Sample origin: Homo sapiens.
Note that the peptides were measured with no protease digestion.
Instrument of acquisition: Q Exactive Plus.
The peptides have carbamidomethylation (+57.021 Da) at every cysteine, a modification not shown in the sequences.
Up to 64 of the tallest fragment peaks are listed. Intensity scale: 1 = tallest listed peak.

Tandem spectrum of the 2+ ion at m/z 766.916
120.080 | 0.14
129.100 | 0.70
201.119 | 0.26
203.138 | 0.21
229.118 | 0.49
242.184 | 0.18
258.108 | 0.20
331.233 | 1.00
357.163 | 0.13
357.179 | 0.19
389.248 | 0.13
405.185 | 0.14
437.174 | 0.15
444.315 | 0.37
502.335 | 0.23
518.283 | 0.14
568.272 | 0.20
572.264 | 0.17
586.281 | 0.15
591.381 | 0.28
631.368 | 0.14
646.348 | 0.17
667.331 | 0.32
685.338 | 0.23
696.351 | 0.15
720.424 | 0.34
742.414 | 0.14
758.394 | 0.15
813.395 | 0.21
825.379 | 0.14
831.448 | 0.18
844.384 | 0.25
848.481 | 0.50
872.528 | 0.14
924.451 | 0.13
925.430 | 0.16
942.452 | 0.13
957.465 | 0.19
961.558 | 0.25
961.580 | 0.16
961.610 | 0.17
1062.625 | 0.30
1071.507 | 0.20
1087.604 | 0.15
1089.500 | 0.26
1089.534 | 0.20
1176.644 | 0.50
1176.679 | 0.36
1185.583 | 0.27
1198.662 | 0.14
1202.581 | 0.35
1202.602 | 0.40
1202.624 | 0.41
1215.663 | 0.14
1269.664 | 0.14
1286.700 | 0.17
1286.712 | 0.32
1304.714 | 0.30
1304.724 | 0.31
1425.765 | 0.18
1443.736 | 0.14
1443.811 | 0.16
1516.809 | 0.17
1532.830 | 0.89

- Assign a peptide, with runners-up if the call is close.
  - VEQNTLQEFLKLA | firm, 99%

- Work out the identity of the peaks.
  120.08 = F immonium; 203.14 = y2; 229.12 = b2; 242.18 = internal LK; 258.11 = internal EQ; 331.23 = y3; 357.18 = b3; 444.32 = y4; 502.34 = internal FLKL; 572.26 = b5; 591.38 = y5; 667.33 = b6-H2O; 685.34 = b6; 720.42 = y6; 758.39 = p-NH3^2+; 813.40 = b7; 831.45 = y7-NH3; 848.48 = y7; 924.45 = b8-H2O; 925.43 = b8-NH3; 942.45 = b8; 961.58 = y8; 1062.63 = y9; 1071.51 = b9-H2O; 1089.53 = b9; 1176.68 = y10; 1185.58 = b10-NH3; 1202.60 = b10; 1286.71 = y11-H2O; 1304.72 = y11; 1425.77 = b12-H2O; 1443.81 = b12; 1532.83 = p

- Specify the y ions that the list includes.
  y2, y3, y4, y5, y6, y7, y8, y9, y10 and y11.

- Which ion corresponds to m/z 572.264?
  mz=572.264; ion=b5; description=the first 5 residues (VEQNT), charge 1+